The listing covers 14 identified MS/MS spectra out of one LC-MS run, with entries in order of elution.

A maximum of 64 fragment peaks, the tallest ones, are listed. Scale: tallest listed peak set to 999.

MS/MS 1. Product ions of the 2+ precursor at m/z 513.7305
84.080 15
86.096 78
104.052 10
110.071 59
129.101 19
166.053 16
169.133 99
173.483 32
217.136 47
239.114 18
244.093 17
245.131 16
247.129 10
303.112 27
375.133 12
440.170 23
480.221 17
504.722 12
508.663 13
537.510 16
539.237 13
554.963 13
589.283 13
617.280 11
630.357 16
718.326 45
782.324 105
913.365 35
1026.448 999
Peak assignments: imm L/I = 86.096, imm M = 104.052, imm H = 110.071, y1 = 166.053, a2 = 217.136, y2-CH4SO = 239.114, b2 = 245.131, y2 = 303.112, internal MDQ = 375.133, y3 = 440.170, internal DQVH = 480.221, p-H2O++ = 504.722, y4 = 539.237, y6-CH4SO = 718.326, y6 = 782.324, y7 = 913.365, p = 1026.448
Sequence: LMDQVHHM[+15.9949]
ID confidence: firm, 99%
Mods: oxidation on M8; Calculated monoisotopic mass: 1025.4423 Da; Explained intensity: 85%; Species: Homo sapiens; Residues the ladder does not order: D3-Q4

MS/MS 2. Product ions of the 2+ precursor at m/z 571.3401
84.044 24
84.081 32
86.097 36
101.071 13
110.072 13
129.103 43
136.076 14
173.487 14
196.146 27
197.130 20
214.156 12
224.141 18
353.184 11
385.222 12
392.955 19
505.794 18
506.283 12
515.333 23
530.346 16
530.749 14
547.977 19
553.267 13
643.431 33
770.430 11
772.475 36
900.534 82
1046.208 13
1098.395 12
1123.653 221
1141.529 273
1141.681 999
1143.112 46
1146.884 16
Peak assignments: imm E-H2O = 84.044, imm K-NH3 = 84.081, imm L/I = 86.097, a1 = 101.071, a2 = 214.156, b2-H2O = 224.141, b3-NH3 = 353.184, y3-NH3 = 385.222, b8++ = 505.794, y4 = 515.333, y5 = 643.431, y6 = 772.475, y7 = 900.534, p = 1141.681
Sequence: QLQEKLNRL
ID confidence: good, 90%
Mods: none; Calculated monoisotopic mass: 1140.6615 Da; Explained intensity: 62%; Species: Homo sapiens; Residues the ladder does not order: Q1-L2, L6-R8

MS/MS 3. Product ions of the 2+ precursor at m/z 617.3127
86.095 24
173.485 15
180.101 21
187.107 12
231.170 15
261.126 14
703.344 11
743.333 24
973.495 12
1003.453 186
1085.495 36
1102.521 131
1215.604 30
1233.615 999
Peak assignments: imm L/I = 86.095, y2 = 231.170, b2 = 261.126, b6 = 703.344, y9 = 973.495, b9 = 1003.453, b10-NH3 = 1085.495, b10 = 1102.521, p = 1233.615
Sequence: IM[+15.9949]KNEANADVL
ID confidence: good, 90%
Mods: oxidation on M2; Calculated monoisotopic mass: 1232.6071 Da; Explained intensity: 93%; Species: Homo sapiens; Residues the ladder does not order: I1-M2, K3-A6, N7-D9

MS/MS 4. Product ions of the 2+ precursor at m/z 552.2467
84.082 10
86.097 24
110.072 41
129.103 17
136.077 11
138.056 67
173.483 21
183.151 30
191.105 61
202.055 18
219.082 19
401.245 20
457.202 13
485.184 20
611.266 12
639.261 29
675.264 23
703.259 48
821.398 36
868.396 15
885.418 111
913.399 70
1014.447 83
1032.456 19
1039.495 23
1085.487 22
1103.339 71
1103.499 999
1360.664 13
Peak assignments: imm L/I = 86.097, imm H = 110.072, y2 = 191.105, y4 = 401.245, b8++ = 457.202, b6-CH4SO = 639.261, a6 = 675.264, b6 = 703.259, b8 = 913.399, b9 = 1014.447, p = 1103.499
Sequence: TM[+15.9949]DCVHPLTA
ID confidence: good, 90%
Mods: oxidation on M2; Calculated monoisotopic mass: 1102.4787 Da; Explained intensity: 73%; Species: Homo sapiens; Residues the ladder does not order: T1-H6, P7-L8

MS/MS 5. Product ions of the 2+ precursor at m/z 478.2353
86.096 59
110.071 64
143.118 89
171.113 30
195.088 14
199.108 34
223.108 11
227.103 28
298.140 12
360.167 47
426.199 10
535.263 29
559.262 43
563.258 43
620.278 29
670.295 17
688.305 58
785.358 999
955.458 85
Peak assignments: imm L/I = 86.096, imm H = 110.071, a2 = 143.118, b2 = 171.113, internal HG = 195.088, internal PE-CO = 199.108, y2 = 223.108, internal PE = 227.103, internal PEA = 298.140, y3 = 360.167, internal PEAQ = 426.199, y5 = 559.262, internal PEAQH = 563.258, internal PEAQHG = 620.278, y6-H2O = 670.295, y6 = 688.305, y7 = 785.358, p = 955.458
Sequence: GLPEAQHGF
ID confidence: firm, 99%
Mods: none; Calculated monoisotopic mass: 954.4559 Da; Explained intensity: 98%; Species: Homo sapiens; Residues the ladder does not order: G1-L2, A5-Q6, G8-F9

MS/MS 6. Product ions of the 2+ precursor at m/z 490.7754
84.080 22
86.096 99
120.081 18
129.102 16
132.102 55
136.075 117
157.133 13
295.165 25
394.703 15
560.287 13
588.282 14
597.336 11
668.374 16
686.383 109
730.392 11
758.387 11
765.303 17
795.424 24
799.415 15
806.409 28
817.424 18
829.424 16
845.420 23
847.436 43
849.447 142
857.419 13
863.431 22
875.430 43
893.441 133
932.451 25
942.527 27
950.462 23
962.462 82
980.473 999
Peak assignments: imm K-NH3 = 84.080, imm L/I = 86.096, y1 = 132.102, imm Y = 136.075, y2 = 295.165, b6-H2O = 597.336, b7-H2O = 668.374, b7 = 686.383, b8 = 849.447
Sequence: KLQSGTAYL
ID confidence: good, 90%
Mods: none; Calculated monoisotopic mass: 979.5338 Da; Explained intensity: 26%; Species: Homo sapiens; Residues the ladder does not order: K1-A7

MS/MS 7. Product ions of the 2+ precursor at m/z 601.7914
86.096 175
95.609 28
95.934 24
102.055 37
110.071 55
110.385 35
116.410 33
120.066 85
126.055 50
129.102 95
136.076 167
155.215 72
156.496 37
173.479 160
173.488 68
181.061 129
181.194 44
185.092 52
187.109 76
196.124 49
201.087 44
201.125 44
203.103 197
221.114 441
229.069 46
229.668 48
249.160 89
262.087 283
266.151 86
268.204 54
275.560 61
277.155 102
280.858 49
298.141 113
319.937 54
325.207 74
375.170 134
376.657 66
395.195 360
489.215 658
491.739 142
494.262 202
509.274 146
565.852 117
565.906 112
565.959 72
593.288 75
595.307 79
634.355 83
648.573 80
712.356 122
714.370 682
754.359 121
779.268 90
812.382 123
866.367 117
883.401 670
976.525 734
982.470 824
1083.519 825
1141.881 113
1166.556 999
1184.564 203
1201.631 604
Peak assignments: imm L/I = 86.096, y1-H2O = 102.055, y1 = 120.066, internal AE = 201.087, internal VT = 201.125, y2-H2O = 203.103, y2 = 221.114, b2 = 262.087, internal PPA = 266.151, internal PAE = 298.141, b3 = 375.170, internal PPAE = 395.195, b4 = 489.215, internal PPAEV = 494.262, internal PPAEVT = 595.307, y7 = 714.370, b7 = 754.359, b8-NH3 = 866.367, b8 = 883.401, b9 = 982.470, b10 = 1083.519
Sequence: NM[+15.9949]LNPPAEVTT
ID confidence: firm, 99%
Mods: oxidation on M2; Calculated monoisotopic mass: 1201.5649 Da; Explained intensity: 52%; Species: Homo sapiens; Residues the ladder does not order: N1-M2, P5-A7

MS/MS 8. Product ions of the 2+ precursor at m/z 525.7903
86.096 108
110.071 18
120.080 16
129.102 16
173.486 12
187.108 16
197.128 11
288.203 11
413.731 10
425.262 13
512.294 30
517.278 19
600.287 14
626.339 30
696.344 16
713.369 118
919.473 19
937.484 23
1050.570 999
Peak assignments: imm L/I = 86.096, imm H = 110.071, a2 = 197.128, y2 = 288.203, y7++ = 413.731, y3 = 425.262, y4 = 512.294, p-NH3++ = 517.278, y5 = 626.339, y6-NH3 = 696.344, y6 = 713.369, b8 = 919.473, p = 1050.570
Sequence: [-17.0265]-QLLSNSHRL
ID confidence: firm, 99%
Mods: cyclisation to pyroglutamate on the N-terminus; Calculated monoisotopic mass: 1049.5618 Da; Explained intensity: 94%; Species: Homo sapiens; Residues the ladder does not order: Q1-L2

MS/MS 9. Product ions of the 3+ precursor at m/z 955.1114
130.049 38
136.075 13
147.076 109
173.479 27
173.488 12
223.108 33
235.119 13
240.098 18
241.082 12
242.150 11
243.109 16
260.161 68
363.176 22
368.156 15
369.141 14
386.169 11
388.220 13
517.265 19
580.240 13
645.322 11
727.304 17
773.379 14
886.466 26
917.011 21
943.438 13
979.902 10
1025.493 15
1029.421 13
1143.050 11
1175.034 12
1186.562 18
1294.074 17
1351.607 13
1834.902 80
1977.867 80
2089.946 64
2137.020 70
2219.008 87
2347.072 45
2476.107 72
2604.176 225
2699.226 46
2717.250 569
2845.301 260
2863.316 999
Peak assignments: y1-NH3 = 130.049, imm Y = 136.075, y1 = 147.076, a2 = 223.108, internal PH = 235.119, y2-H2O = 242.150, internal NQ = 243.109, y2 = 260.161, internal QPH = 363.176, internal QQE-H2O = 368.156, internal QQE = 386.169, y3 = 388.220, y4 = 517.265, b5 = 580.240, y5 = 645.322, b6 = 727.304, y6 = 773.379, y7 = 886.466, y17++ = 1025.493, b9 = 1029.421, b22-NH3++ = 1294.074, y15 = 1834.902, b17 = 1977.867, y18 = 2137.020, b19 = 2219.008, b20 = 2347.072, b21 = 2476.107, b22 = 2604.176, b23-H2O = 2699.226, b23 = 2717.250, p = 2863.316
Sequence: SYNQSFSSQPHQVEQTELQQEQLQ
ID confidence: good, 90%
Mods: none; Calculated monoisotopic mass: 2862.3056 Da; Explained intensity: 85%; Species: Homo sapiens; Residues the ladder does not order: S1-S5, S8-Q9, P10-E17

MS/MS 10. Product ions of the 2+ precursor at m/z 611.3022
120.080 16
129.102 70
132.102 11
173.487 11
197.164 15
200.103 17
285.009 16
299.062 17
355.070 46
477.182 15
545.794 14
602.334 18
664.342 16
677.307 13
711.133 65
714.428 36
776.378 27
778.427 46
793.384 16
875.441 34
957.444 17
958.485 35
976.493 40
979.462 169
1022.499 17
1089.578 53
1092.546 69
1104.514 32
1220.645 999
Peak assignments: imm F = 120.080, b2 = 200.103, y5-NH3 = 664.342, y6-CH4SO = 714.428, y6 = 778.427, y7-H2O = 875.441, b8 = 957.444, y8 = 1022.499, b9 = 1104.514
Sequence: AQEDPRM[+15.9949]LFV
ID confidence: good, 90%
Mods: oxidation on M7; Calculated monoisotopic mass: 1220.5860 Da; Explained intensity: 12%; Species: Homo sapiens; Residues the ladder does not order: A1-Q2, E3-D4, P5-L8

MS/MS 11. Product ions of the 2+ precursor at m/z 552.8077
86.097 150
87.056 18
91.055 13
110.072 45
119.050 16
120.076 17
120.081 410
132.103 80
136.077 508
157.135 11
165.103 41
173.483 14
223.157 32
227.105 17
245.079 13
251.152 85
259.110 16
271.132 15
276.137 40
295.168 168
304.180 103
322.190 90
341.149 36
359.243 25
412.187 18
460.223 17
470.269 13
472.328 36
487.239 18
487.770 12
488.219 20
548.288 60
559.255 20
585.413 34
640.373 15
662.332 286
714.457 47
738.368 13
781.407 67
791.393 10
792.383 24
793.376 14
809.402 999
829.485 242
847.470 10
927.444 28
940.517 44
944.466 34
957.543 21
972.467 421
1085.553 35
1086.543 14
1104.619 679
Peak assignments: imm L/I = 86.097, imm F = 120.081, y1 = 132.103, b2-NH3 = 259.110, b2 = 276.137, y3 = 359.243, y8-H2O++ = 470.269, y4 = 472.328, y5 = 585.413, y6 = 714.457, y7 = 829.485, y8-NH3 = 940.517, y8 = 957.543, p = 1104.619
Sequence: FQDELIRAI
ID confidence: firm, 99%
Mods: none; Calculated monoisotopic mass: 1103.5975 Da; Explained intensity: 35%; Species: Homo sapiens; Residues the ladder does not order: R7-A8
Probable co-eluting peptide: HLAPENFYI, 2+, precursor 552.28. Ions: b2 = 251.152, y2 = 295.168, b3 = 322.190, b5 = 548.288, b6 = 662.332, b7 = 809.402, b8 = 972.467

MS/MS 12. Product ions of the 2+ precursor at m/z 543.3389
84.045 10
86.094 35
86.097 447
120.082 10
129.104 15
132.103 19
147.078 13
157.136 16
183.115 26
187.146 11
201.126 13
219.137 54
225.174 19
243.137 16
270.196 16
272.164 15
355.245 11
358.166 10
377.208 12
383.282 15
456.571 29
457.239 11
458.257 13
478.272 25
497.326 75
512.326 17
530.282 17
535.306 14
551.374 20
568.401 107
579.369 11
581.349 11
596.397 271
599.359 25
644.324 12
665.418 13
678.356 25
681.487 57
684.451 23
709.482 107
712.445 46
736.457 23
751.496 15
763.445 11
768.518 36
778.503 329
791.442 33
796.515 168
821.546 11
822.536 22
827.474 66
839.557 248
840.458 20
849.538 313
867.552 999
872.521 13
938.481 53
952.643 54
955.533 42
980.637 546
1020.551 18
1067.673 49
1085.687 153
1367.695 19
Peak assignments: imm L/I = 86.097, y2-H2O = 201.126, y2 = 219.137, b2 = 270.196, y3-H2O = 272.164, b7++ = 355.245, y4 = 377.208, b3 = 383.282, b5 = 497.326, a6 = 568.401, b6-NH3 = 579.369, b6 = 596.397, a7 = 681.487, b7 = 709.482, a8 = 768.518, b8-H2O = 778.503, b8 = 796.515, a9 = 839.557, b9-H2O = 849.538, b9 = 867.552, a10 = 952.643, b10 = 980.637, p = 1085.687
Sequence: RILGGVISAIS
ID confidence: firm, 99%
Mods: none; Calculated monoisotopic mass: 1084.6604 Da; Explained intensity: 82%; Species: Homo sapiens; Residues the ladder does not order: R1-I2
Probable co-eluting peptide: RLLESLDQL, 2+, precursor 543.81. Ions: y1 = 132.103, b4 = 512.326, b5 = 599.359, b6 = 712.445, b7 = 827.474, b8 = 955.533

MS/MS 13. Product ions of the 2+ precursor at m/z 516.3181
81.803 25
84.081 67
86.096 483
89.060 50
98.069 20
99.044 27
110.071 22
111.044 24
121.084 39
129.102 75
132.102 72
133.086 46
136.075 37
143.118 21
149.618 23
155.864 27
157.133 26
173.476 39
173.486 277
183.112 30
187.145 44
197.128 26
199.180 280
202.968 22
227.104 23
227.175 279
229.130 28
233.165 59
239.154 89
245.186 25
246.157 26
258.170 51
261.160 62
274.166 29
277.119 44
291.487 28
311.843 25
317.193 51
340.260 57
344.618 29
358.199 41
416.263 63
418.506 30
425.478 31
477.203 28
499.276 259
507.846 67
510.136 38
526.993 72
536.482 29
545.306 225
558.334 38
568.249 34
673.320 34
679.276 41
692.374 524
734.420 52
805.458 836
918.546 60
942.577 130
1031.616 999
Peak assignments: imm L/I = 86.096, a2 = 199.180, b2 = 227.175, y2-NH3 = 229.130, internal LF-CO = 233.165, y2 = 246.157, internal LF = 261.160, internal FE = 277.119, y3 = 317.193, b3 = 340.260, y4 = 416.263, y5 = 545.306, y6 = 692.374, y7 = 805.458, y8 = 918.546, b8 = 942.577
Sequence: LLLFEVARA
ID confidence: firm, 99%
Mods: none; Calculated monoisotopic mass: 1030.6175 Da; Explained intensity: 51%; Species: Homo sapiens; Residues the ladder does not order: none

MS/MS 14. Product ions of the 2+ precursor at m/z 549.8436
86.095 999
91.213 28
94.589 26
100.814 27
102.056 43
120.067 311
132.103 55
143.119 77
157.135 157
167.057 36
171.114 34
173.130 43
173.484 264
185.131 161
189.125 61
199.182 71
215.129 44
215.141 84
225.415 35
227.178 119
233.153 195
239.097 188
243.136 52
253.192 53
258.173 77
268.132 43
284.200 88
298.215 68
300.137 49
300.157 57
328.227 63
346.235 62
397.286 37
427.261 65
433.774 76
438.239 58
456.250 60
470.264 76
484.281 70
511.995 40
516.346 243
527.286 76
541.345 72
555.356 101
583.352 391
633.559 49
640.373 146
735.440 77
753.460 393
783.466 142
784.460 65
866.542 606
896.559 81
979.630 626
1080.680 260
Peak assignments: y1-H2O = 102.056, y1 = 120.067, internal GI-CO = 143.119, a2 = 157.135, internal GI = 171.114, b2 = 185.131, internal LI-CO = 199.182, y2-H2O = 215.141, internal LI = 227.178, y2 = 233.153, internal IE = 243.136, internal GIL = 284.200, b3 = 298.215, internal IEG = 300.157, y3-H2O = 328.227, y3 = 346.235, internal GILL = 397.286, b4 = 427.261, b5 = 484.281, y5 = 516.346, a6 = 555.356, b6 = 583.352, b7 = 640.373, b8 = 753.460, y8-H2O = 783.466, b9 = 866.542, y9-H2O = 896.559, b10 = 979.630
Sequence: ALIEGVGILLT
ID confidence: firm, 99%
Mods: none; Calculated monoisotopic mass: 1097.6696 Da; Explained intensity: 61%; Species: Homo sapiens; Residues the ladder does not order: A1-L2

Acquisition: The sample derives from Homo sapiens. Conditions of this sample: run type: fraction series; strain: SK-N-MC expressing HLA-A*02:01; material: cells; health: Ewing sarcoma; treatment: untreated; extract: HLA class I peptides (bb7.2 immunoprecipitation); fraction: 6. No protease step here; the peptides were measured undigested. Acquisition instrument: Orbitrap Fusion.